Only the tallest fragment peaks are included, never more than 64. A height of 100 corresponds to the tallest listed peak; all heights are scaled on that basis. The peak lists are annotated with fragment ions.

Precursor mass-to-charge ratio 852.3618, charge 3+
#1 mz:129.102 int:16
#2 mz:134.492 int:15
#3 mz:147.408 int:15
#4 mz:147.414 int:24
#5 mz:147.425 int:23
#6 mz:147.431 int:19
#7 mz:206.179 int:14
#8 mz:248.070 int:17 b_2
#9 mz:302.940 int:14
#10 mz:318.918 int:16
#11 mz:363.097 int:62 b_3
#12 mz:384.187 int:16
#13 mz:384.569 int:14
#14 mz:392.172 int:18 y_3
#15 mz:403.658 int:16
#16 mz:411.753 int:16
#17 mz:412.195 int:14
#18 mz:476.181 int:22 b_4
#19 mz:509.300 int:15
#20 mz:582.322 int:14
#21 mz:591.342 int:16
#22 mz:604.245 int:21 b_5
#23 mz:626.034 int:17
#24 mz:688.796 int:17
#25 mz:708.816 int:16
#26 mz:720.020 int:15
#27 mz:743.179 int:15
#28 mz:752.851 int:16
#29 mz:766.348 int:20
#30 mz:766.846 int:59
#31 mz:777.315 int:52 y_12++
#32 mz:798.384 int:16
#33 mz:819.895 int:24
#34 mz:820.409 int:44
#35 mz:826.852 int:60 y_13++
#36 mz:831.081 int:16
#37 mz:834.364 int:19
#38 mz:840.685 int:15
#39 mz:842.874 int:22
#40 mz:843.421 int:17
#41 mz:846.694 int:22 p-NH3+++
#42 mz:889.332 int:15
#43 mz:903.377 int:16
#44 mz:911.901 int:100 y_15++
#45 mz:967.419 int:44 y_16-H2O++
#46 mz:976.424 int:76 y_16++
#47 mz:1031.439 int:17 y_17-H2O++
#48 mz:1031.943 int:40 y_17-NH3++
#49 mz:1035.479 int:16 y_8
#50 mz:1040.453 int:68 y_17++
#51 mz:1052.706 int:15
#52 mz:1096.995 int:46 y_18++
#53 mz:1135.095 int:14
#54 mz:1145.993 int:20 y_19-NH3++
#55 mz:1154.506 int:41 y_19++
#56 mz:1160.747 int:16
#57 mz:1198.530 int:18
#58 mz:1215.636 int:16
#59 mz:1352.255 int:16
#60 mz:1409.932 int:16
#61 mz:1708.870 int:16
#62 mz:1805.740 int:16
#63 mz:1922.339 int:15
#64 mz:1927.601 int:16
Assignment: C(+57.02)SDLQEGIVC(+57.02)QDDQVC(+57.02)QKGC(+57.02)R
Confidence in the match: probable
Formula: C98H163N33O39S4 | Mass error: -1.3 ppm | Share of listed intensity explained: 47% | Cleavages seen: 9 of 20 | Measured neutral mass: 2554.064 Da

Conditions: The sample: run type: standard. Fragmentation by HCD. Origin: chemical peptide synthesis.